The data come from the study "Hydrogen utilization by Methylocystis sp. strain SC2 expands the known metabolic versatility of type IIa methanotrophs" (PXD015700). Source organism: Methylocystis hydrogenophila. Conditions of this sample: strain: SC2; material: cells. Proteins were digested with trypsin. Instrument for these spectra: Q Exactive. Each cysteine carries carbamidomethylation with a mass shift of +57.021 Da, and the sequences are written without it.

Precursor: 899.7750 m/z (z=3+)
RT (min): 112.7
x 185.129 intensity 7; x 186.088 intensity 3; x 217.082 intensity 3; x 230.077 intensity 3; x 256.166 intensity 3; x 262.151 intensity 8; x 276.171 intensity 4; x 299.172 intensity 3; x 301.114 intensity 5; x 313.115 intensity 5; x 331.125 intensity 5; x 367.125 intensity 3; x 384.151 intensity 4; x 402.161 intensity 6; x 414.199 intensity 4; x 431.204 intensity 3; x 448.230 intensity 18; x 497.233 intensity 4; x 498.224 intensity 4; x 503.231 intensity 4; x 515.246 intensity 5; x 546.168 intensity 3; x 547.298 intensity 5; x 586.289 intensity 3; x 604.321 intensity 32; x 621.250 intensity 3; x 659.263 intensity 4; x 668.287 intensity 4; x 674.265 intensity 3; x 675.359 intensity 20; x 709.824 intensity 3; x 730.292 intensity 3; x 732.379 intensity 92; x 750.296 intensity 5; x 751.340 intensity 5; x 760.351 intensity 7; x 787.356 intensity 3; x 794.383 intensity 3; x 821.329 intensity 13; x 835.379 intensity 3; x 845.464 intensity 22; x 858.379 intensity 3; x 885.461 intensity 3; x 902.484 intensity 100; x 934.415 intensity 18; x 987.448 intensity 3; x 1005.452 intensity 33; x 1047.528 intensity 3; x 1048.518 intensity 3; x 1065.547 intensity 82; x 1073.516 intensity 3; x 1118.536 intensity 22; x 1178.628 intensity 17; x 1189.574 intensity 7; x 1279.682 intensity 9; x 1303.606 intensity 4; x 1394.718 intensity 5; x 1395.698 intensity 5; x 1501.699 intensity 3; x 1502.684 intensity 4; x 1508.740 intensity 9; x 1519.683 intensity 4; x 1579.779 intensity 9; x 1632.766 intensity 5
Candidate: FKDDDEALAIANDTLYGLGAGVWSR - 0.99
Elemental formula: C120H181N31O40
Calculated monoisotopic mass: 2696.3082 Da
Precursor error: -1.9 ppm
Intensity explained: 91%
Cleavages seen: 20 of 24
Neutral mass: 2696.303 Da
Specificity: one end was not made by the enzyme
Residues the ladder does not order: F1-K2, S24-R25
Fragment assignments: 185.13 AL internal | 186.09 AN internal | 217.08 DT internal | 230.08 ND internal | 256.17 ALA internal | 262.15 y2 | 276.17 b2 | 299.17 IAN internal | 301.11 AND internal | 313.12 NDT-H2O internal | 331.13 NDT internal | 402.16 b7-H2O++ | 414.20 IAND internal | 431.20 y3-NH3 | 448.23 y3 | 503.23 b9++ | 547.30 y4 | 586.29 b11-H2O++ | 604.32 y5 | 621.25 b5 | 675.36 y6 | 709.82 b13++ | 732.38 y7 | 750.30 b6 | 751.34 b14-H2O++ | 760.35 b14++ | 821.33 b7 | 845.46 y8 | 885.46 y9-NH3 | 902.48 y9 | 934.42 b8 | 987.45 b9-H2O | 1005.45 b9 | 1047.53 y10-H2O | 1048.52 y10-NH3 | 1065.55 y10 | 1118.54 b10 | 1178.63 y11 | 1189.57 b11 | 1279.68 y12 | 1303.61 b12 | 1394.72 y13 | 1508.74 y14 | 1519.68 b14 | 1579.78 y15 | 1632.77 b15